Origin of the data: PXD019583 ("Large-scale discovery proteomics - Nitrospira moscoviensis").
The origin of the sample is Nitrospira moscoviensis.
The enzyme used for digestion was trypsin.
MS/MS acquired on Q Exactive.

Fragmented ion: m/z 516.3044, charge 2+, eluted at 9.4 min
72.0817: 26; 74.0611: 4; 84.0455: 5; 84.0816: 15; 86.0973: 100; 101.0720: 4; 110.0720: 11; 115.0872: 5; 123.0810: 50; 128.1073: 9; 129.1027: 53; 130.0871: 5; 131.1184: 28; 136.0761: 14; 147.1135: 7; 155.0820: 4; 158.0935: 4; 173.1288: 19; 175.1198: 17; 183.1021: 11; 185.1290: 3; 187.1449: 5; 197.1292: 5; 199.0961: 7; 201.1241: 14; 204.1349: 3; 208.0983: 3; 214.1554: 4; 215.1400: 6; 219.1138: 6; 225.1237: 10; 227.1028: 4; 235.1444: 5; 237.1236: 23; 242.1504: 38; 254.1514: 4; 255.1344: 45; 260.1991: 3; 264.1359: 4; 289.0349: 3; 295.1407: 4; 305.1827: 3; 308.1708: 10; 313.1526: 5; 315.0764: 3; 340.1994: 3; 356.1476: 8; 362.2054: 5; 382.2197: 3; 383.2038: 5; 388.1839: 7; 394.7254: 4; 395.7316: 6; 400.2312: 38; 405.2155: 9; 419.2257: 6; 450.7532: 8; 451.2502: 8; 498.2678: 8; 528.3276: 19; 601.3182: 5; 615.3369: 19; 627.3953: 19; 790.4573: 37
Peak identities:
175.1198	y1 +R
400.2312	y4 +PAG
528.3276	y5 +K
627.3953	y6 +V
790.4573	y7 +Y
395.7316	y7^2+
242.1504	b2 +IQ
405.2155	b3 +Y
158.0935	y1-NH3
382.2197	y4-H2O
383.2038	y4-NH3
451.2502	y8-NH3^2+
225.1237	b2-NH3
388.1839	b3-NH3
214.1554	a2
72.0817	imm. V
84.0455	imm. Q-NH3
84.0816	imm. K-NH3
86.0973	imm. L/I
101.0720	imm. Q
136.0761	imm. Y
Best match: IQYVKPAGR - high, 99%
Theoretical neutral mass: 1030.5924 Da; Share of listed intensity explained: 47%; Organism: Nitrospira moscoviensis; Order not shown by the fragments: I1-Q2, P6-G8